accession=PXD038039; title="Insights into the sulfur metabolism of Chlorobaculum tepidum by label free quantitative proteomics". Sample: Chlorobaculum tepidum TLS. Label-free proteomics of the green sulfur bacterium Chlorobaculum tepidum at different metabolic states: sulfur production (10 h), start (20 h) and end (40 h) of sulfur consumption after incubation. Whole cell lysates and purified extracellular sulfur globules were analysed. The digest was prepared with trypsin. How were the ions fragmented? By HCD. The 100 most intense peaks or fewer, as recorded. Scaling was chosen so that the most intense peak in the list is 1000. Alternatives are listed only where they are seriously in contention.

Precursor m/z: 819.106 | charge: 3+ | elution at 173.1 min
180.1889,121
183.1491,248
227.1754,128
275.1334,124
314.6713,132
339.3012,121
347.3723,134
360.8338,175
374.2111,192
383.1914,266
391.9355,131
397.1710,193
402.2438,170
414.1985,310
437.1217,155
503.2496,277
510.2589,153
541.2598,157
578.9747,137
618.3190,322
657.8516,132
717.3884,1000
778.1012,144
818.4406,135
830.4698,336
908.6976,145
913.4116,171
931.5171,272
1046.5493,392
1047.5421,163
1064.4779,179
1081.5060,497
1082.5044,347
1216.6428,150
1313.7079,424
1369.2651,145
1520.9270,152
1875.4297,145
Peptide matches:
- LLNGEIPIYEPGLDTIVSENLR (confidence 90%)
PTMs: none
Theoretical neutral mass: 2454.3006 Da
Explained intensity: 49%
Cleavages seen: 9 of 21
Protein: UDP-glucose 6-dehydrogenase (CT1177, Q8KD77)
Position in protein: 39-60
Organism: Chlorobaculum tepidum
Observed mass: 2454.296 Da
Residues the ladder does not order: N3-E10, G12-L13, S18-E19, N20-R22
Matched peaks: 402.24 y3, 618.32 y5, 717.39 y6, 830.47 y7, 931.52 y8, 1046.55 y9, 1216.64 y11, 1313.71 y12, 227.18 b2, 510.26 b5-NH3, 383.19 internal-PGLD, 414.20 internal-LNGE, 503.25 internal-PIYE